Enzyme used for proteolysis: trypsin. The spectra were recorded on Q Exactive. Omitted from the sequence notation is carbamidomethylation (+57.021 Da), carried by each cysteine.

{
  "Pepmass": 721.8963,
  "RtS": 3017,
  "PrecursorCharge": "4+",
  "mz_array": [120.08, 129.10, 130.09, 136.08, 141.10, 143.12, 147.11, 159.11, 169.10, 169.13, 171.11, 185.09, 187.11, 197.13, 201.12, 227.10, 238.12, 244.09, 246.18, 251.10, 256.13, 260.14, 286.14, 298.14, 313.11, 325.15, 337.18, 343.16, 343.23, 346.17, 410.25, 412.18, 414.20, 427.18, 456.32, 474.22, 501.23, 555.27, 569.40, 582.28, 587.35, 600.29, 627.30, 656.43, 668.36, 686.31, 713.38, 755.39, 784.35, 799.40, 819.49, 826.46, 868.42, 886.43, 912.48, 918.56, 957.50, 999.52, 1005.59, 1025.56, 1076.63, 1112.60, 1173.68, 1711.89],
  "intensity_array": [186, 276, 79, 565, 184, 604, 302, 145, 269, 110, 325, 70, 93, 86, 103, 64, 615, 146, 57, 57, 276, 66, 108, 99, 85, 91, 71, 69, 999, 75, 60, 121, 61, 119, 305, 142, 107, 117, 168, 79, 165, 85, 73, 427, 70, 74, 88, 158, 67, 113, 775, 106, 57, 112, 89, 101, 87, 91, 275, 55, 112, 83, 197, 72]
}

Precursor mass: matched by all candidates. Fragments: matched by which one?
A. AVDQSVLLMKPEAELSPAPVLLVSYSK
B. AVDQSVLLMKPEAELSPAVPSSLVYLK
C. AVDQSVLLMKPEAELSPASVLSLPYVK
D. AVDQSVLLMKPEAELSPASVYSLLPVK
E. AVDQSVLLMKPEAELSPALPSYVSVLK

D.

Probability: 99%
Peaks accounted for: 129.10 y(1)-H2O, 130.09 y(1)-NH3, 136.08 Imm-Y, 141.10 int. PA-CO, 143.12 a(2), 147.11 y(1), 159.11 int. SV-CO, 169.10 int. PA, 169.13 int. PV-CO, 171.11 b(2), 185.09 int. SP, 187.11 int. SV, 197.13 int. PV, 201.12 int. LS, 227.10 int. PE, 238.12 int. SPA-H2O, 244.09 int. DQ, 246.18 y(2), 251.10 int. YS, 256.13 int. SPA, 260.14 int. MK, 286.14 b(3), 298.14 int. PEA, 343.16 int. VDQ, 343.23 y(3), 410.25 y(7)²⁺, 414.20 b(4), 427.18 int. PEAE, 456.32 y(4), 501.23 b(5), 569.40 y(5), 582.28 b(6)-H2O, 587.35 y(11)²⁺, 600.29 b(6), 627.30 int. PEAELS, 656.43 y(6), 713.38 b(7), 819.49 y(7), 826.46 b(8), 918.56 y(8), 957.50 b(9), 1005.59 y(9), 1076.63 y(10), 1173.68 y(11), 1711.89 b(16)